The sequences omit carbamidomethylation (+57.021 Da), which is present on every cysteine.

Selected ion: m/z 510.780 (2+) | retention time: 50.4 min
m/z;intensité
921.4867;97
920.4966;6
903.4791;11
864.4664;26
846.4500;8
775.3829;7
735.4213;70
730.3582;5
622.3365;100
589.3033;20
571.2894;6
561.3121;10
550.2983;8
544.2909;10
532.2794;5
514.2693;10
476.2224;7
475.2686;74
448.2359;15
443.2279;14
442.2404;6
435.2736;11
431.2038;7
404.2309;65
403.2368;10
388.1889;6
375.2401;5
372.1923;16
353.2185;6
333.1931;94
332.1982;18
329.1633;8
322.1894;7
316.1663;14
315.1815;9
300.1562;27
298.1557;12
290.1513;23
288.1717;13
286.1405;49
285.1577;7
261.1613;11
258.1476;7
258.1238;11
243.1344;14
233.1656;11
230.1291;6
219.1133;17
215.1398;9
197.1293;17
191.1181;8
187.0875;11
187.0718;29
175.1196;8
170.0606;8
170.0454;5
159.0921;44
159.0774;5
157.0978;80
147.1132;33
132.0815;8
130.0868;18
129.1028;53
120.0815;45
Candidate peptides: {"VGQ[Deamidated]LFAAWK": "moderate, 80%", "VGQ[Deamidated]IFAAWK": "very low, 15%"}
I/L variants: identical fragment masses.
Observed mass: 1019.545 Da
Fragment matches, assuming the first:
120.0815: immonium F
129.1028: a2
130.0868: y1-17
147.1132: y1
157.0978: b2
159.0774: int. GQ[Deamidated]-28
159.0921: immonium W
187.0718: int. GQ[Deamidated]
191.1181: int. FA-28
215.1398: int. Q[Deamidated]L-28
219.1133: int. FA
230.1291: int. AW-28
233.1656: int. LF-28
243.1344: int. Q[Deamidated]L
258.1238: int. AW
258.1476: a3
261.1613: int. LF
286.1405: b3
290.1513: int. FAA
300.1562: int. GQ[Deamidated]L
315.1815: y2-18
316.1663: y2-17
329.1633: int. AAW
332.1982: int. LFA
333.1931: y2
403.2368: int. LFAA
404.2309: y3
475.2686: y4
622.3365: y5
735.4213: y6
864.4664: y7
921.4867: y8

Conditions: Sample from Homo sapiens. Peptides were produced with trypsin as the protease. The technique used to fragment the peptides was HCD.